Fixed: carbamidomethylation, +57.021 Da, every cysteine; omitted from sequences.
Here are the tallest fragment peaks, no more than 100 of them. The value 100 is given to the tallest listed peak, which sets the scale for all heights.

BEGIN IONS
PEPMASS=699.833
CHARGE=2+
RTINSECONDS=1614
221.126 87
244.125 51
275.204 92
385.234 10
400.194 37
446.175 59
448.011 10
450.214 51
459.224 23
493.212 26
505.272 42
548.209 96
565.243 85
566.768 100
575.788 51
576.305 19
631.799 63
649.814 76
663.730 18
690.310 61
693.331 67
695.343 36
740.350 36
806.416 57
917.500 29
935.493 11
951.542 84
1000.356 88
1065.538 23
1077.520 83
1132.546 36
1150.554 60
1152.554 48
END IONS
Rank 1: TFSQELKDSGMR, probability 85%
Modifications: none
Explained intensity: 42%
Bond coverage: 5 of 11
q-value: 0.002
Source protein: 3-oxoacyl-[acyl-carrier-protein] synthase 1 (fabB, P0A953)
Taxon: Escherichia coli
Measured neutral mass: 1397.651 Da
Termini: one end was not made by the enzyme
Order taken from the database: T1-F2, S3-E5, S9-R12
Peak assignments: {"221.126": "a2", "450.214": "y4", "459.224": "y8-H2O^2", "548.209": "y5-NH3", "565.243": "y5", "566.768": "y10-H2O^2", "575.788": "y10^2", "693.331": "y6", "806.416": "y7", "1132.546": "y10-H2O", "1150.554": "y10"}

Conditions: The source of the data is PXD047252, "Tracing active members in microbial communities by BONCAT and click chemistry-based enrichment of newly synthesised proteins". Species listed for the study: Saccharomyces cerevisiae and Escherichia coli str. K-12 substr. W3110. The sample: extract: newly synthesised protein eluate (amino acid-blocked streptavidin beads). The protein sample was treated with trypsin for digestion. Instrument: Bruker Daltonics timsTOF series.